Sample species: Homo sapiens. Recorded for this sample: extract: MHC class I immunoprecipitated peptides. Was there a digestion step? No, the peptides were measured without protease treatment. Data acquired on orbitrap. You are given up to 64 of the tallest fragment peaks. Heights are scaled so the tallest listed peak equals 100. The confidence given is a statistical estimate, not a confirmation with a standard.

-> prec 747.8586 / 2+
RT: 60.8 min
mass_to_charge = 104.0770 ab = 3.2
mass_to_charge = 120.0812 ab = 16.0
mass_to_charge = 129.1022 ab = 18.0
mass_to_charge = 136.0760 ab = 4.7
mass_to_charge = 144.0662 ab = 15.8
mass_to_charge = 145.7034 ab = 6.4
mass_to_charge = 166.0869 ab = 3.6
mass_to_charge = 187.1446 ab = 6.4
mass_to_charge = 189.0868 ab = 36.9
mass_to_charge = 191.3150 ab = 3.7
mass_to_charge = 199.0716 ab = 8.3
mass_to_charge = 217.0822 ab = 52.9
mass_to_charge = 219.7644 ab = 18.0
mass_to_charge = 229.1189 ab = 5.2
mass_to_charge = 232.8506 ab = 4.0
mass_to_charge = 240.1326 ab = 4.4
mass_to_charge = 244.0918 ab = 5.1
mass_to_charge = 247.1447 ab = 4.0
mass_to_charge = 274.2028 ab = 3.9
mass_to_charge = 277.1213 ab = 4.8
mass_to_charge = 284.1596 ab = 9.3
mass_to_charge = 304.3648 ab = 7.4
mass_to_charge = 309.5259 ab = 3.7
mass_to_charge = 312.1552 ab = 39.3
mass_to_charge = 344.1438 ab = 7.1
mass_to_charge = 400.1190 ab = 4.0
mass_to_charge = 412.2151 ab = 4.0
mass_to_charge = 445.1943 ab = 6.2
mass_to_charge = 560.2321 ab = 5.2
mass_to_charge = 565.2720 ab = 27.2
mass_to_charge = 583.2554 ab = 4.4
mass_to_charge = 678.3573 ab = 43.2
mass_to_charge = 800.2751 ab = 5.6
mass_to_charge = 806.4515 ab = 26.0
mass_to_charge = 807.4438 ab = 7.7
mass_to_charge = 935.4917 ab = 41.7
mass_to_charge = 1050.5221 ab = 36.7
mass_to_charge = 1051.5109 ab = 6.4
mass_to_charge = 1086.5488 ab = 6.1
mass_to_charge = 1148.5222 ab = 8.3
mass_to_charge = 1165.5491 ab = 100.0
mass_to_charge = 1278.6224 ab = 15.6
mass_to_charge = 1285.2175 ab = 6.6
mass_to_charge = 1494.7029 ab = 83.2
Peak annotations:
ion	m/z
y1 +F	166.0869
y4 +RNE	565.2720
y5 +L	678.3573
y6 +K	806.4515
y7 +E	935.4917
y8 +D	1050.5221
y9 +D	1165.5491
y10 +I	1278.6224
b2 +DT	217.0822
b4 +ID	445.1943
b9	1086.5488
y2-18	277.1213
y9-17	1148.5222
b2-18	199.0716
b3-18	312.1552
a2	189.0868
prec	1494.7029
internal ID	229.1189
internal NE	244.0918
internal IDD	344.1438
F immonium	120.0812
Call: DTIDDEKLRNEF - firm, 99%
PTMs: none
Calculated monoisotopic mass: 1493.6998 Da
Precursor error: +1.9 ppm
Matched intensity: 79%
Cleavages seen: 9 of 11
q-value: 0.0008
Protein: Polyadenylate-binding protein 4-like (PABPC4L, P0CB38)
Precursor neutral mass: 1493.703 Da
Order taken from the database: D1-T2, N10-E11